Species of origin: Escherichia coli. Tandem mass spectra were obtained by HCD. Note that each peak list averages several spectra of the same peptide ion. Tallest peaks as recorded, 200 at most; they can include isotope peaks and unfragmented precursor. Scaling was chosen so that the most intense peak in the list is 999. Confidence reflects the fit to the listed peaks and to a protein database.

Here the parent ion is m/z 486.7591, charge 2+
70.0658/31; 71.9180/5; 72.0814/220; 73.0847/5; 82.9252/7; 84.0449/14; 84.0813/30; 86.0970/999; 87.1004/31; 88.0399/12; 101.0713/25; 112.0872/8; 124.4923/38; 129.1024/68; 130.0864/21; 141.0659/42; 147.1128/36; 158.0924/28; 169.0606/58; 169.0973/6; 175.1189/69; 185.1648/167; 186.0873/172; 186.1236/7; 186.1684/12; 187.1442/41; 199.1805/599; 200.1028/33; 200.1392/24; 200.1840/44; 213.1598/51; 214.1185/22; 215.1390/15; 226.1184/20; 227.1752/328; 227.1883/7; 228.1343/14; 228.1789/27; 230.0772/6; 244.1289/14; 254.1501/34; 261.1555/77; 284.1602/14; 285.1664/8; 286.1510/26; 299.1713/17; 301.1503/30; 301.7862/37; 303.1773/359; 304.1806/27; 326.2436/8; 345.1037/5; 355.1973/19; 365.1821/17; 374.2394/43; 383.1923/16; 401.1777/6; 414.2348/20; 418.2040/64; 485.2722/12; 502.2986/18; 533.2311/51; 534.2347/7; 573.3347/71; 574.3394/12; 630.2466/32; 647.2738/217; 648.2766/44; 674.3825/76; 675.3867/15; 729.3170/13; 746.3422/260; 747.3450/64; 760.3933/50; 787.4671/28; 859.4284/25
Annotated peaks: 86.0970 Imm-L/I, 199.1805 a2, 303.1773 y2, 227.1752 b2, 746.3422 y6, 72.0814 Imm-V, 647.2738 y5, 185.1648 int LV-CO, 175.1189 y1, 747.3450 y6 isotope, 418.2040 y3, 533.2311 y4, 213.1598 int LV, 200.1840 a2 isotope, 648.2766 y5 isotope, 630.2466 y5-NH3, 87.1004 Imm-L/I isotope, 158.0924 y1-NH3, 304.1806 y2 isotope, 228.1789 b2 isotope, 286.1510 y2-NH3, 859.4284 y7, 101.0713 Imm-Q, 214.1185 int VN, 84.0449 Imm-Q-NH3, 729.3170 y6-NH3, 88.0399 Imm-D, 186.1684 int LV-CO isotope, 112.0872 Imm-R-NH3, 326.2436 b3, 285.1664 y2-H2O, 186.1236 int VN-CO, 534.2347 y4 isotope, 401.1777 y3-NH3, 230.0772 int ND, 73.0847 Imm-V isotope, 345.1037 int NDD
First choice: LLVNDDQR 99%
Elemental formula: C40H69N13O15 | Calculated mass: 971.5036 Da | Intensity explained: 75% | Stretches of unproven order: none